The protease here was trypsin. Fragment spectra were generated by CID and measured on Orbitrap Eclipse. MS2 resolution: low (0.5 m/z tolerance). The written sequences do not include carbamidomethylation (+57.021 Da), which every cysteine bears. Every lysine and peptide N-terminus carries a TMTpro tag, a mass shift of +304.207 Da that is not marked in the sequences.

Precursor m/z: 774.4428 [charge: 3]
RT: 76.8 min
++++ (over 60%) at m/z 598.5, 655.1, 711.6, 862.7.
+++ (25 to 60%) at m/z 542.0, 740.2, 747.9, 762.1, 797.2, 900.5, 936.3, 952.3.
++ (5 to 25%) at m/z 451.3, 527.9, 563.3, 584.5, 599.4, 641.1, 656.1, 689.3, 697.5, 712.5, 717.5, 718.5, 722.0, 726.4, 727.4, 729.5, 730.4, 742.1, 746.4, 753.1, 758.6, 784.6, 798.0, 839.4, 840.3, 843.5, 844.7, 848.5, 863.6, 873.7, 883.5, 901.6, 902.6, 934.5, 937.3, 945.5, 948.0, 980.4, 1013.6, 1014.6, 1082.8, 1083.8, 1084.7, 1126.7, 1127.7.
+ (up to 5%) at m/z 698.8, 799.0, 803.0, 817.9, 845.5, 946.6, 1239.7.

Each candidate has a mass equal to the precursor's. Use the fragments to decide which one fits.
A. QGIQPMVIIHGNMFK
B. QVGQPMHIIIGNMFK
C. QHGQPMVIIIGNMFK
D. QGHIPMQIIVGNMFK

The answer is QVGQPMHIIIGNMFK, option B.

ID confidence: 0.99
Ions assigned:
m/z 598.5: y2 or b8^2
m/z 655.1: b9^2
m/z 711.6: b10^2
m/z 862.7: b13^2
m/z 542.0: b7^2
m/z 900.5: y5
m/z 740.2: b11^2
m/z 936.3: b14^2
m/z 797.2: b12^2
m/z 1013.6: y6
m/z 901.6: y5 iso1
m/z 843.5: y4
m/z 451.3: y1
m/z 1126.7: y7
m/z 717.5: b4
m/z 729.5: y3
m/z 945.5: b6
m/z 844.7: y4 iso1
m/z 1014.6: y6 iso1
m/z 1127.7: y7 iso1
m/z 883.5: y5-17
m/z 718.5: b4 iso1
m/z 730.4: y3 iso1
m/z 946.6: b6 iso1
m/z 803.0: y11^2
m/z 1239.7: y8